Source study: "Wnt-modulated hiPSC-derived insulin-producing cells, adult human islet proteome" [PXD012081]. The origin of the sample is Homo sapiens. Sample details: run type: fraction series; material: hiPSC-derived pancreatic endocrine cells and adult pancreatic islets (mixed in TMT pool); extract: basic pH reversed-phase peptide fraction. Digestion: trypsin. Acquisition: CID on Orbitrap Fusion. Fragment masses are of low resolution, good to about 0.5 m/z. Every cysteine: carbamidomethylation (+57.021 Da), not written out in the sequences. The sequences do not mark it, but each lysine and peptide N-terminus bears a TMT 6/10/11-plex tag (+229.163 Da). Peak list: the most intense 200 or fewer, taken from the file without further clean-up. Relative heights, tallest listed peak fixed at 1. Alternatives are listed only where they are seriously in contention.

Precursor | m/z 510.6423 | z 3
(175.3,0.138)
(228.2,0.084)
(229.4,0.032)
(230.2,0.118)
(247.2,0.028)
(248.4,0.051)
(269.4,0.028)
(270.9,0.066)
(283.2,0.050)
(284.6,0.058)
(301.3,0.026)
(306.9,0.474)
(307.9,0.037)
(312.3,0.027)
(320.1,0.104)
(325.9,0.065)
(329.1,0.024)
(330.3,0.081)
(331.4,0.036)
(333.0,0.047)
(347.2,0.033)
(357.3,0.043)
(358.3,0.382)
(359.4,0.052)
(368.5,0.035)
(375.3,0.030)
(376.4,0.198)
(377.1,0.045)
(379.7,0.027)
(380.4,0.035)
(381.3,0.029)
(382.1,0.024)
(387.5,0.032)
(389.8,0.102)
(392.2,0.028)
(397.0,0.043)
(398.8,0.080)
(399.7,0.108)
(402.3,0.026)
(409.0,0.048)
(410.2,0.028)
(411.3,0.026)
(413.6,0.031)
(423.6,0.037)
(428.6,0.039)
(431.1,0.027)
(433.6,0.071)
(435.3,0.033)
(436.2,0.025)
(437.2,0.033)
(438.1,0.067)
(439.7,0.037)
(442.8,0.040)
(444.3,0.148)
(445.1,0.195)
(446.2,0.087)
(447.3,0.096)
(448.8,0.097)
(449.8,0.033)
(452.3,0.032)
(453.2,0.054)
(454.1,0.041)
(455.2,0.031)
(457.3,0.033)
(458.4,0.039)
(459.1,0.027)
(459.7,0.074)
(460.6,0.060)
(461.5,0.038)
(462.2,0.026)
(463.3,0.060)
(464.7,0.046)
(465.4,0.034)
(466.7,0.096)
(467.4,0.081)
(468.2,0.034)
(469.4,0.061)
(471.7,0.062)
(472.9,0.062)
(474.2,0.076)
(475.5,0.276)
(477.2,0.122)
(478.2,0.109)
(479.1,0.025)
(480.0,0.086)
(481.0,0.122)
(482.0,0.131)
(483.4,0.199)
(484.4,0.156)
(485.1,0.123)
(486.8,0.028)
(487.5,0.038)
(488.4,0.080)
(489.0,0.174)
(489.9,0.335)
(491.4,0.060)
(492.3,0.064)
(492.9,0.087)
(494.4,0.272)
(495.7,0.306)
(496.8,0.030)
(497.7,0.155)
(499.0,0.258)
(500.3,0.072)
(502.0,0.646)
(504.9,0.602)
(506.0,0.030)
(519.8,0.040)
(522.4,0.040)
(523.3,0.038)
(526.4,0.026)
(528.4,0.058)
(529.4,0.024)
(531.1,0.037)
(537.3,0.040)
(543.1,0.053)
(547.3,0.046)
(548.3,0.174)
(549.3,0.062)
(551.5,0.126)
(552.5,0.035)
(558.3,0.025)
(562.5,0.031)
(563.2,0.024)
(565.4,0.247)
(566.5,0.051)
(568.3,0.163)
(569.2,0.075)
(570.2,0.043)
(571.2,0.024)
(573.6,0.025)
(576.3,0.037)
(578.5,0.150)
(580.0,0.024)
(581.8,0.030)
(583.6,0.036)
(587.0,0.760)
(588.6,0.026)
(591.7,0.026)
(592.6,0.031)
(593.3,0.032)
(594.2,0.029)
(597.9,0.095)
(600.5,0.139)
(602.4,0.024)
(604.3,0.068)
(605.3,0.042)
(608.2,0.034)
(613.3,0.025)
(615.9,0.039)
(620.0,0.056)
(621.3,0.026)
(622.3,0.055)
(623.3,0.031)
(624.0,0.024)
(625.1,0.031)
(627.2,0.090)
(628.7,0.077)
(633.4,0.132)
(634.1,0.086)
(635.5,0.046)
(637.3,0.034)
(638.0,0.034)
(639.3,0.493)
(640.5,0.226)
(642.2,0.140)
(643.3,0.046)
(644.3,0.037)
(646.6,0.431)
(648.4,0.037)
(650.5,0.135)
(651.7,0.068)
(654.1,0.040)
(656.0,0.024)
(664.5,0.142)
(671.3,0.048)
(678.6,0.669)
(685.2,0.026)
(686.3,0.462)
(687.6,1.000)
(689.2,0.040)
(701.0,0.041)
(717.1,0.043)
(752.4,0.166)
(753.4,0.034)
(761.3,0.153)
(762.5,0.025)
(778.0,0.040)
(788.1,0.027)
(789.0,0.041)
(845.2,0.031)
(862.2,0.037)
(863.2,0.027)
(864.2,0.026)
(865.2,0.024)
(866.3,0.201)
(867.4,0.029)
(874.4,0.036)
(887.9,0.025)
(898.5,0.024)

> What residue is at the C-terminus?
Arginine, symbol R.

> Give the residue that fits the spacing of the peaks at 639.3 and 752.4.
The gap is 113.1, which matches leucine or isoleucine (L/I), residue mass 113.1.

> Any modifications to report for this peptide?
No, there is none to report.

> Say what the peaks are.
{"494.4": "y3", "565.4": "y4", "389.8": "y6(2+)", "482.0": "y8(2+)", "587.0": "y10(2+)", "358.3": "b1", "568.3": "b3", "639.3": "b4", "752.4": "b5", "483.4": "b7(2+)", "600.5": "b9(2+)", "678.6": "b10(2+)", "477.2": "y3-17", "504.9": "precursor-18(3+)", "359.4": "b1+i", "566.5": "y4+i", "569.2": "b3+i", "640.5": "b4+i", "753.4": "b5+i"}

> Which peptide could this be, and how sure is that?
QPLALNVAYRR
P(correct): 99%

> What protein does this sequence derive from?
Interleukin enhancer-binding factor 2 (ILF2, Q12905), residues 260 to 270.

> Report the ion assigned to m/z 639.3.
At m/z 639.3: b4, corresponding to the first 4 residues (QPLA), charge 1+.